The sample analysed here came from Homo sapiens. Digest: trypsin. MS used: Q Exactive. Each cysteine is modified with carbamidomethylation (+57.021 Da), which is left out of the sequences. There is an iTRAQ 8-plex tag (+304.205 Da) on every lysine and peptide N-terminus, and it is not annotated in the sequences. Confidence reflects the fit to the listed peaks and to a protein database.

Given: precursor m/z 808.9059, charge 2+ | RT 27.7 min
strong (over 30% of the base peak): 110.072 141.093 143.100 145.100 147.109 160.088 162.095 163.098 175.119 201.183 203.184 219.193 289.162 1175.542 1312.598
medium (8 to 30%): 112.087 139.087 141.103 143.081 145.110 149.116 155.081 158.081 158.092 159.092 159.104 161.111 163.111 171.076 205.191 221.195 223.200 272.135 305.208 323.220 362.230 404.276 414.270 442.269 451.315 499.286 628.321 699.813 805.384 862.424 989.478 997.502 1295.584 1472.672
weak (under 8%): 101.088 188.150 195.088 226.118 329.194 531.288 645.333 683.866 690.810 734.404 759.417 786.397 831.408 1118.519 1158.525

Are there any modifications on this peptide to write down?
No, none.

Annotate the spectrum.
- y1 +R, 175.119
- y2 +N, 289.162
- y4 +LE, 531.288
- y5 +N, 645.333
- y6 +W, 831.408
- y8 +SA, 989.478
- y9 +E, 1118.519
- y10 +G, 1175.542
- b1 +H, 442.269
- b2 +G, 499.286
- b5 +ESA, 786.397
- y1-NH3, 158.092
- y2-NH3, 272.135
- y10-NH3, 1158.525
- a1, 414.270
- immonium H, 110.072
- immonium R-NH3, 112.087
- immonium W, 159.092

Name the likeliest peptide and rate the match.
1. HGESAWNLENR | 0.99

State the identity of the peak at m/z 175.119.
For m/z 175.119, the assignment is y1: the last residue (R), charge 1+.

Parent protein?
Phosphoglycerate mutase 1 (PGAM1, P18669), residues 11 to 21.

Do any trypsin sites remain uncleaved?
None.

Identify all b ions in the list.
b1, b2 and b5.